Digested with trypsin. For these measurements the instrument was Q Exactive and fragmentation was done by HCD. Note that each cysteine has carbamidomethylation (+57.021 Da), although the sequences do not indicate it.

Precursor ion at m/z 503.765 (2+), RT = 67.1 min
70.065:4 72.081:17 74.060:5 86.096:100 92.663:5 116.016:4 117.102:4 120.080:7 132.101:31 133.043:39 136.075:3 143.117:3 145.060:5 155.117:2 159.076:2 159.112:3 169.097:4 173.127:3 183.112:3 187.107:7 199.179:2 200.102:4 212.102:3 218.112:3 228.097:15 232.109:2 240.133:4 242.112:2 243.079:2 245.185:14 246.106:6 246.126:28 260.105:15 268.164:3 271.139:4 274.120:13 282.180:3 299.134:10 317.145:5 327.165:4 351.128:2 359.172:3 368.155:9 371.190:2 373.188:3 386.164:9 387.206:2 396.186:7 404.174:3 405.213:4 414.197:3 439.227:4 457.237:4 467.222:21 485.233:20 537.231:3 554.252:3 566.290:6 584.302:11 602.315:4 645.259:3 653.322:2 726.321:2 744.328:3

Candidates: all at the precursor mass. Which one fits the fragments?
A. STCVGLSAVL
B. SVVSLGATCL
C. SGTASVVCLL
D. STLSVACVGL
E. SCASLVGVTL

C
Tally of matched b and y ions: 1 for A, 2 for B, 8 for C, 1 for D and 1 for E.

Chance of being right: 99%
Marked peaks:
  132.10 y1
  245.19 y2
  405.21 y3
  145.06 b2
  246.11 b3
  317.15 b4
  404.17 b5
  602.32 b7
  387.21 y3-H2O
  228.10 b3-H2O
  299.13 b4-H2O
  386.16 b5-H2O
  485.23 b6-H2O
  584.30 b7-H2O
  744.33 b8-H2O
  218.11 a3
  159.08 GT internal
  159.11 SV-CO internal
  169.10 SV-H2O internal
  187.11 SV internal
  232.11 VC-CO internal
  246.13 CL-CO internal
  260.11 VC internal
  274.12 CL internal
  359.17 VVC internal
  373.19 VCL internal
  72.08 Imm-V
  74.06 Imm-T
  86.10 Imm-L/I
  133.04 Imm-C(cam)